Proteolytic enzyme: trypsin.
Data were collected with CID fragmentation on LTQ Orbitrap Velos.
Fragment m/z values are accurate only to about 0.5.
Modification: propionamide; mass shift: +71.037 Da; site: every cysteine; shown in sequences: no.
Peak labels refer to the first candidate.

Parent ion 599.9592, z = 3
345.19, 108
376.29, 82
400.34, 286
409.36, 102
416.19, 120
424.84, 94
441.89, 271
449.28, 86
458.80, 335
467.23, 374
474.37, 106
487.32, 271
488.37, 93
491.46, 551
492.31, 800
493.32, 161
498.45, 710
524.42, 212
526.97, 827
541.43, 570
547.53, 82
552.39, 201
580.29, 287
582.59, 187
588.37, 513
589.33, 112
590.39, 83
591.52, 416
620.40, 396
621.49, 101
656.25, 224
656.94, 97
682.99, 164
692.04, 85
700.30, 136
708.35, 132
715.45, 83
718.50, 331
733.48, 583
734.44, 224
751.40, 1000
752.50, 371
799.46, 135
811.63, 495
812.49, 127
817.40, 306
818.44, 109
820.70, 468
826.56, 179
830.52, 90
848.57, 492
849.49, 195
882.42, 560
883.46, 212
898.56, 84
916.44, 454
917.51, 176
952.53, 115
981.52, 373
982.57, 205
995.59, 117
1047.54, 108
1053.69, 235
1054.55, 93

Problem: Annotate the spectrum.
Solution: 345.19 (b3) | 376.29 (y6(2+)) | 400.34 (b8-18(2+)) | 409.36 (b8(2+)) | 416.19 (b4) | 441.89 (y7(2+)) | 458.80 (b9(2+)) | 487.32 (y4) | 488.37 (y4 isotope) | 491.46 (y8(2+)) | 524.42 (b10(2+)) | 588.37 (y5) | 589.33 (y5 isotope) | 656.25 (b12(2+)) | 692.04 (y12(2+)) | 700.30 (b7-18) | 733.48 (b14(2+)) | 751.40 (y6) | 752.50 (y6 isotope) | 817.40 (b8) | 818.44 (b8 isotope) | 820.70 (y14(2+)) | 826.56 (b15(2+)) | 882.42 (y7) | 883.46 (y7 isotope) | 916.44 (b9) | 917.51 (b9 isotope) | 981.52 (y8) | 982.57 (y8 isotope) | 1047.54 (b10)

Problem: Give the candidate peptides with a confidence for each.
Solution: SAWASQSVVMYTPGWK (confidence 99%)